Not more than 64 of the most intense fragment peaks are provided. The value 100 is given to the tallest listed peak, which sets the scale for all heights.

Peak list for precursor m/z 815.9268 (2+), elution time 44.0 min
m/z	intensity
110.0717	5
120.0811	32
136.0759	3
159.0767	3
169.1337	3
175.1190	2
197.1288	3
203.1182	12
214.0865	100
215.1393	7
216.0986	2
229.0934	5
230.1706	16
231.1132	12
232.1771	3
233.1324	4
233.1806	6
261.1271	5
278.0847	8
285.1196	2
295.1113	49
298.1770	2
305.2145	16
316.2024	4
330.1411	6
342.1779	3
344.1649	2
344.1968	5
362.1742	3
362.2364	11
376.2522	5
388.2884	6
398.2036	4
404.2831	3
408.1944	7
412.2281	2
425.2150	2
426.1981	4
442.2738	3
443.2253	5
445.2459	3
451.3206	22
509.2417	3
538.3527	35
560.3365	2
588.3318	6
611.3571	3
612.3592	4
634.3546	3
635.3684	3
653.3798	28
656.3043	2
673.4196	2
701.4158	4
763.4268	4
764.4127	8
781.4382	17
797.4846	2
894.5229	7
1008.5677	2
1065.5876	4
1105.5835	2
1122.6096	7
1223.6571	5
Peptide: FM[Oxidation]ITGGNLQDSK[TMTpro]
Est. probability: 99%
Precursor error: +2.1 ppm
Bond coverage: 10 of 11
Observed mass: 1629.839 Da
Order not shown by the fragments: F1-M2
Peak labels: 120.0811 = Imm-F; 159.0767 = internal TG; 197.1288 = internal IT-18; 215.1393 = internal IT; 216.0986 = internal TGG; 229.0934 = internal GGN; 231.1132 = b2-64; 233.1324 = internal M[Oxidation]I-28; 261.1271 = internal M[Oxidation]I; 295.1113 = b2; 305.2145 = intact tag; 330.1411 = internal TGGN; 342.1779 = internal GGNL; 344.1649 = internal M[Oxidation]IT-18; 344.1968 = b3-64; 362.1742 = internal M[Oxidation]IT; 408.1944 = b3; 445.2459 = b4-64; 451.3206 = y1; 509.2417 = b4; 538.3527 = y2; 635.3684 = y3-18; 653.3798 = y3; 763.4268 = y4-18; 764.4127 = y4-17; 781.4382 = y4; 894.5229 = y5; 1008.5677 = y6; 1065.5876 = y7; 1105.5835 = y8-17; 1122.6096 = y8; 1223.6571 = y9

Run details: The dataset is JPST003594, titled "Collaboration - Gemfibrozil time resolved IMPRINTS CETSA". The sample was sourced from Homo sapiens. Conditions of this sample: strain: PC3; fraction: 7. Proteins were proteolysed with trypsin. Fragmentation by HCD; spectra measured on Q Exactive.